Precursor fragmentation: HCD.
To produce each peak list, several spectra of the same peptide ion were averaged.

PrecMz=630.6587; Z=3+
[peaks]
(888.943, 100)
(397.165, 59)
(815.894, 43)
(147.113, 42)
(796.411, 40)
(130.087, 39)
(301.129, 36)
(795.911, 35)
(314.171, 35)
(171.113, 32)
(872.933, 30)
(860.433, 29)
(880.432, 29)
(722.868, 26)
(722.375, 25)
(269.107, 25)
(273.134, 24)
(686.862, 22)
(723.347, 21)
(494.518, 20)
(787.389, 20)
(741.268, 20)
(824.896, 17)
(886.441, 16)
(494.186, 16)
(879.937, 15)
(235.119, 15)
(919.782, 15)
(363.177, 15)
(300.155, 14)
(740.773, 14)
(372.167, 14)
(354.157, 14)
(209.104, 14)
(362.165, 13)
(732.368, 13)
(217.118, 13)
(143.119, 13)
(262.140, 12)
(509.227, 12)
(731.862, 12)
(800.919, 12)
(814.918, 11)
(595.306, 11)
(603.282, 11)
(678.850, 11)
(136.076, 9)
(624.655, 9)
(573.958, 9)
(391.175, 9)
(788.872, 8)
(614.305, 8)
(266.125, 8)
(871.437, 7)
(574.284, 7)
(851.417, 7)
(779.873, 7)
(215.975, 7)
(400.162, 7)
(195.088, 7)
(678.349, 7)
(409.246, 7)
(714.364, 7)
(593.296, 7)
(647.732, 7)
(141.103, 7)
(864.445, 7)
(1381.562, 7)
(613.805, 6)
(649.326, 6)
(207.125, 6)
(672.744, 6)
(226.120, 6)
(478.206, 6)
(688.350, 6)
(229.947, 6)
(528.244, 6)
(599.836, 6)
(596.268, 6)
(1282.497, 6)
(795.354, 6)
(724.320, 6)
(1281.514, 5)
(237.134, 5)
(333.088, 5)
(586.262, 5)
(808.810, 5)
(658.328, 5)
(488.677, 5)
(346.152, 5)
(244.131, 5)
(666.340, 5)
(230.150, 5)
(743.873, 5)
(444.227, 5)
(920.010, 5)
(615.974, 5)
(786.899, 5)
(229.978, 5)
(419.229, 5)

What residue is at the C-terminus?
It is lysine (K).

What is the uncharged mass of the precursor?
With 1.00728 as the proton mass, (m/z − 1.00728) × 3 = 1888.954 Da.

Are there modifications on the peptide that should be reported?
No.

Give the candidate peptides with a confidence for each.
  LGEFAPTRTYRGHAADK	almost certain, 99%

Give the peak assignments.
130.087 → y1-NH3
136.076 → Imm-Y
143.119 → a2
147.113 → y1
171.113 → b2
244.131 → y2-H2O
262.140 → y2
266.125 → internal GHA
300.155 → b3
573.958 → y15^3
574.284 → y15^3 isotope
624.655 → precursor-H2O^3
678.349 → y12-NH3^2
678.850 → y12-NH3^2 isotope
686.862 → y12^2
722.375 → y13^2
722.868 → y13^2 isotope
786.899 → y14-H2O^2
795.911 → y14^2
796.411 → y14^2 isotope
814.918 → b15^2
860.433 → y15^2
879.937 → y16-H2O^2
880.432 → y16-NH3^2
888.943 → y16^2